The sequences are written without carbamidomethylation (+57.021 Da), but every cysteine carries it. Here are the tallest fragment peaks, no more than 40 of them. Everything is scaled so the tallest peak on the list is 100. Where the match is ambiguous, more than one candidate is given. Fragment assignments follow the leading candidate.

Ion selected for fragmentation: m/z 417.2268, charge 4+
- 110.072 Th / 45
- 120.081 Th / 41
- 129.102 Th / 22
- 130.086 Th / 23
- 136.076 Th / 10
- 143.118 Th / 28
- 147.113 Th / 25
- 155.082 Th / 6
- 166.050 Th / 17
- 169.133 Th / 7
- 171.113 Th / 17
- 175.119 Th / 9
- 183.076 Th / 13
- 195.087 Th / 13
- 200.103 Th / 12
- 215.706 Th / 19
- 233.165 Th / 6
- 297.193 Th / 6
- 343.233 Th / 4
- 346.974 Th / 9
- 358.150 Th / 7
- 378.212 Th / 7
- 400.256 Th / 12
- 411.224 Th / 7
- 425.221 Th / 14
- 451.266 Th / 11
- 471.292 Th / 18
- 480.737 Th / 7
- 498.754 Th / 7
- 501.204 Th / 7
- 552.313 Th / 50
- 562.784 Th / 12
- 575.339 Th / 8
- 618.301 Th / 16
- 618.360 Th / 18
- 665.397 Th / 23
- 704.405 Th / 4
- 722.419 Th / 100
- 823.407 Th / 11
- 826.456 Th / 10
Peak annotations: y1 = 147.113, y3 = 343.233, y4 = 400.256, y5 = 471.292, y6 = 618.360, y7^2 = 378.212, y8 = 826.456, b2 = 200.103, y1-H2O = 129.102, y1-NH3 = 130.086, b2-NH3 = 183.076, b8-NH3 = 823.407, int. GHY = 358.150, imm. H = 110.072, imm. F = 120.081, imm. Y = 136.076
Best match: AQGLGHYIAHFAGPVK, probability 99%
Mods: none; Calculated monoisotopic mass: 1664.8787 Da; Share of listed intensity explained: 41%; Bond coverage: 8 of 15; Precursor neutral mass: 1664.878 Da; Residues whose order the peaks leave open: A1-Q2, G3-I8, P14-V15

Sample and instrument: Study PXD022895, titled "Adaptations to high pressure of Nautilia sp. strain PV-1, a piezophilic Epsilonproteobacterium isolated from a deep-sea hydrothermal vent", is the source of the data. Species of origin: Nautilia sp. PV-1. The protease here was trypsin. Spectra from Q Exactive HF.